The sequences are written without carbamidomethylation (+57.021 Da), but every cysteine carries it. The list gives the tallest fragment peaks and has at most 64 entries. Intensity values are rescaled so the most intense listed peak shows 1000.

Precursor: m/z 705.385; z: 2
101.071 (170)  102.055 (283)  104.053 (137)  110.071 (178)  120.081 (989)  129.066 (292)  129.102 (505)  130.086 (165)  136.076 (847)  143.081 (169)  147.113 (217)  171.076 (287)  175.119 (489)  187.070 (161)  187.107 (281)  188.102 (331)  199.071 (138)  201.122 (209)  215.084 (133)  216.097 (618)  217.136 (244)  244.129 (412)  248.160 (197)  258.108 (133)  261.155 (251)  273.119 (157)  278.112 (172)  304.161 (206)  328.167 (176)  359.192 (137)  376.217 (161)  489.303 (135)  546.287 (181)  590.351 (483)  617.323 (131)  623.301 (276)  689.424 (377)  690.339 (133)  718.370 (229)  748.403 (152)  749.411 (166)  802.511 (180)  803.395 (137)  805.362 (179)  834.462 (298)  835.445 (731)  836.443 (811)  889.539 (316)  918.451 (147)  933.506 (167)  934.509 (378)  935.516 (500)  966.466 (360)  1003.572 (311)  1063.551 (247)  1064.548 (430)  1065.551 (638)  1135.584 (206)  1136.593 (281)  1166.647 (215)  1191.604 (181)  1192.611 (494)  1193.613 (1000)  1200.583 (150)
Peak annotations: 147.113: y1 +K; 248.160: y2 +T; 376.217: y3 +Q; 489.303: y4 +L; 590.351: y5 +T; 689.424: y6 +V; 802.511: y7 +L; 889.539: y8 +S; 1003.572: y9 +N; 1166.647: y10 +Y; 244.129: b3 +SGV; 129.102: y1-H2O; 130.086: y1-NH3; 359.192: y3-NH3; 803.395: b8-NH3; 101.071: immonium Q; 136.076: immonium Y
Call: SGVYNSLVTLQTK, probability 99%
Mods: none
Intensity explained: 25%
Protein: ABCB1 (MEDL_43355, A0A8S3TG91)
Order not shown by the fragments: S1-V3

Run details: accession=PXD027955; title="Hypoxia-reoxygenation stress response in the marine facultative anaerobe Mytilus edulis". The sample was prepared from Mytilus edulis. Recorded for this sample: material: digestive gland mitochondria; extract: phosphoprotein enrichment; treatment: hypoxia-reoxygenation (10 min anoxia, 15 min reoxygenation). The proteins were cleaved with trypsin. Instrument = Q Exactive.